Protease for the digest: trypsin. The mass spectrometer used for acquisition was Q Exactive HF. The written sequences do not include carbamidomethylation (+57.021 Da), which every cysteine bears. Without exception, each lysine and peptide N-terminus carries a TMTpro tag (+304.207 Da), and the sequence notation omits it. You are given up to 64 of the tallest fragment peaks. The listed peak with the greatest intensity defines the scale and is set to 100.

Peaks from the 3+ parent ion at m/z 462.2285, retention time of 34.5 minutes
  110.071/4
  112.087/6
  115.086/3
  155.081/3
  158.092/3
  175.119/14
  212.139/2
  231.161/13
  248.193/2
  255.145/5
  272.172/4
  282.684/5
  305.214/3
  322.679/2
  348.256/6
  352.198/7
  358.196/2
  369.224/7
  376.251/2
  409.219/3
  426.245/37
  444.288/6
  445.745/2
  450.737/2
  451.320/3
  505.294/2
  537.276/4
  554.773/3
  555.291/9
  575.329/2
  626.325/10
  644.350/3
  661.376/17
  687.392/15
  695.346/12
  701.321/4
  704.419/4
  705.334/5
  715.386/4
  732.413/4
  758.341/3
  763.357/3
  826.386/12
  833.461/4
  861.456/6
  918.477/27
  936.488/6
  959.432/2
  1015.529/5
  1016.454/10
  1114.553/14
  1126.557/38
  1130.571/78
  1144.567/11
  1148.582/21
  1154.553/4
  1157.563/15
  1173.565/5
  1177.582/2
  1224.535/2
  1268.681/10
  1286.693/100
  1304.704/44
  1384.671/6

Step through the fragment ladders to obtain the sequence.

The neutral mass of the precursor (m/z 462.2285, 3+) is 1383.664 Da.

y series, read from the C-terminus, beginning at water plus a proton (19.018):
y1 175.119: +156.101 = R
y2 272.172: +97.053 = P
y3 369.224: +97.052 = P
y4 426.245: +57.021 = G
y5 555.291: +129.046 = E
y6 626.325: +71.034 = A
From the last y ion to the intact peptide (MH+): 758.35 = an unresolved gap

b ladder from the N-terminus, baseline proton = 1.007:
b? 959.432: +958.425 = an unresolved gap
b? 1016.454: +57.022 = G
Going from the last b ion to the whole peptide (MH+ minus water): 350.21 = an unresolved gap

The steps fix [758.35 Da]AEGPPR, where a mass stands for residues that they leave open.

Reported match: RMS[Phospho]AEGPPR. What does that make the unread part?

758.35: [TMTpro]-RMS[Phospho], 758.347 by calculation
Whole peptide: calculated 1383.665 Da, measured 1383.664.

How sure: 99%
Peaks accounted for: {"y1": 175.12, "y2": 272.17, "y3": 369.22, "y4": 426.25, "y5": 555.29, "y6": 626.33, "b1^2": 231.16, "b5": 959.43, "b6": 1016.45, "y1-NH3": 158.09, "y2-NH3": 255.15, "y3-NH3": 352.20, "y4-NH3": 409.22, "y5-H2O": 537.28, "y7-H3PO4": 695.35, "y8-H3PO4": 826.39, "b2-NH3": 575.33, "b3-H3PO4": 661.38, "b4-H3PO4": 732.41, "b5-H3PO4": 861.46, "b6-H3PO4": 918.48, "b7-H3PO4": 1015.53, "p": 1384.67, "imm R-NH3": 112.09, "whole tag": 305.21}